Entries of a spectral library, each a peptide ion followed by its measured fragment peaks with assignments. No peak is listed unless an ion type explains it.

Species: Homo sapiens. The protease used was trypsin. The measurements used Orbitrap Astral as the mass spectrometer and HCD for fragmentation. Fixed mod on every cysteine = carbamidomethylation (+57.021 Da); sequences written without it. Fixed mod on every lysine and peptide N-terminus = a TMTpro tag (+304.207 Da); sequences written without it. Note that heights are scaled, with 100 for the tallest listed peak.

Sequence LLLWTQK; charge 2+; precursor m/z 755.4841
(159.091,9) <imm W>;
(300.170,7) <int. LW>;
(305.214,26) <tag ion>;
(390.301,25) <a(1)>;
(418.299,92) <b(1)>;
(451.317,60) <y(1)>;
(503.390,10) <a(2)>;
(531.381,100) <b(2)>;
(562.349,8) <y(2)-NH3>;
(579.373,21) <y(2)>;
(616.470,11) <a(3)>;
(644.470,92) <b(3)>;
(680.422,59) <y(3)>;
(802.550,36) <a(4)>;
(830.545,28) <b(4)>;
(866.510,48) <y(4)>;
(931.597,13) <b(5)>;
(979.588,7) <y(5)>;
(1041.641,9) <b(6)-H2O>;
(1092.676,17) <y(6)>
Confidence in the match: 99%

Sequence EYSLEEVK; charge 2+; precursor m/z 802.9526
(305.214,24) <tag ion>;
(434.258,49) <b(1)>;
(451.320,100) <y(1)>;
(550.385,21) <y(2)>;
(684.350,29) <b(3)>;
(808.478,20) <y(4)>;
(926.491,21) <b(5)>;
(1027.527,16) <a(6)>;
(1055.527,68) <b(6)>;
(1171.644,23) <y(7)>
Confidence in the match: 99%

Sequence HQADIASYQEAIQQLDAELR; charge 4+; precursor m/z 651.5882
(136.075,45) <imm Y>;
(158.093,5) <y(1)-NH3>;
(175.118,17) <y(1)>;
(201.086,6) <int. EA>;
(240.097,13) <int. QE-H2O>;
(242.150,8) <int. IQ>;
(257.124,7) <int. QQ>;
(258.108,16) <int. QE>;
(271.176,8) <y(2)-NH3>;
(285.669,7) <b(2)²⁺>;
(288.202,40) <y(2)>;
(292.127,12) <int. YQ>;
(311.133,5) <int. QEA-H2O>;
(316.114,7) <int. DAE>;
(321.186,10) <b(3)²⁺>;
(329.145,9) <int. QEA>;
(378.701,86) <b(4)²⁺>;
(413.723,5) <y(7)-H2O²⁺>;
(417.245,9) <y(3)>;
(421.171,7) <int. YQE>;
(435.242,43) <b(5)²⁺>;
(442.272,13) <b(1)>;
(470.761,56) <b(6)²⁺>;
(477.752,10) <y(8)-H2O²⁺>;
(488.282,41) <y(4)>;
(505.272,100) <b(7)-H2O²⁺>;
(514.277,61) <b(7)²⁺>;
(570.332,7) <b(2)>;
(586.802,29) <b(8)-H2O²⁺>;
(595.808,11) <b(8)²⁺>;
(603.307,33) <y(5)>;
(659.838,21) <b(9)²⁺>;
(716.392,22) <y(6)>;
(724.356,15) <b(10)²⁺>;
(756.394,21) <b(4)>;
(759.878,9) <b(11)²⁺>;
(827.426,13) <y(7)-NH3>;
(841.488,6) <a(5)>;
(844.449,33) <y(7)>;
(869.479,17) <b(5)>;
(940.514,20) <b(6)>;
(954.499,8) <y(8)-H2O>;
(955.483,27) <y(8)-NH3>;
(972.510,35) <y(8)>;
(1009.532,13) <b(7)-H2O>;
(1027.542,10) <b(7)>;
(1085.598,11) <y(9)>;
(1172.599,9) <b(8)-H2O>;
(1190.608,5) <b(8)>
Confidence in the match: 99%

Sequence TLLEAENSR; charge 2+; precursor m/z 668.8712
(112.086,19) <imm R-NH3>;
(158.091,28) <y(1)-NH3>;
(175.119,53) <y(1)>;
(201.087,10) <int. EA>;
(202.082,11) <int. NS>;
(245.124,13) <y(2)-NH3>;
(262.150,29) <y(2)>;
(305.215,11) <tag ion>;
(356.216,6) <int. LLE>;
(359.167,30) <y(3)-NH3>;
(376.193,62) <y(3)>;
(378.268,10) <a(1)>;
(406.262,34) <b(1)>;
(491.351,6) <a(2)>;
(501.336,8) <b(2)-H2O>;
(505.235,11) <y(4)>;
(519.346,53) <b(2)>;
(559.253,7) <y(5)-NH3>;
(576.274,100) <y(5)>;
(604.433,9) <a(3)>;
(632.429,35) <b(3)>;
(659.865,11) <precursor-H2O²⁺>;
(705.315,15) <y(6)>;
(761.472,50) <b(4)>;
(818.396,21) <y(7)>;
(832.511,31) <b(5)>;
(931.481,28) <y(8)>;
(961.555,23) <b(6)>;
(1075.600,8) <b(7)>
Confidence in the match: 99%

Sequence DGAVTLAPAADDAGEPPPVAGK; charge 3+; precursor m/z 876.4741
(169.096,29) <int. AP>;
(169.134,29) <int. PV-CO>;
(197.128,22) <int. PV>;
(258.108,11) <int. AAD>;
(268.164,11) <int. PVA>;
(311.169,15) <int. APAA>;
(355.159,11) <int. PAAD>;
(388.251,48) <y(5)²⁺>;
(436.780,64) <y(6)²⁺>;
(477.260,12) <b(2)>;
(485.303,72) <y(7)²⁺>;
(508.341,82) <y(2)>;
(548.297,19) <b(3)>;
(579.379,100) <y(3)>;
(647.367,51) <b(4)>;
(730.404,31) <b(5)-H2O>;
(748.417,45) <b(5)>;
(775.501,27) <y(5)>;
(843.486,31) <b(6)-H2O>;
(861.492,51) <b(6)>;
(872.544,57) <y(6)>;
(914.525,12) <b(7)-H2O>;
(932.535,71) <b(7)>;
(969.606,63) <y(7)>
Confidence in the match: 99%

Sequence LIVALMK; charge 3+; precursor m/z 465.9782
(157.133,7) <int. AL-CO>;
(185.127,3) <int. AL>;
(217.136,6) <int. LM-CO>;
(245.131,1) <int. LM>;
(291.683,1) <y(2)²⁺>;
(305.213,11) <tag ion>;
(390.303,9) <a(1)>;
(418.297,47) <b(1)>;
(451.319,100) <y(1)>;
(503.389,5) <a(2)>;
(531.382,93) <b(2)>;
(564.346,2) <y(2)-H2O>;
(582.359,91) <y(2)>;
(602.455,5) <a(3)>;
(630.450,79) <b(3)>;
(673.495,4) <a(4)>;
(695.445,13) <y(3)>;
(701.487,89) <b(4)>;
(766.479,7) <y(4)>;
(814.571,16) <b(5)>
Confidence in the match: 90%
Not ruled out: ILVAIMK 5%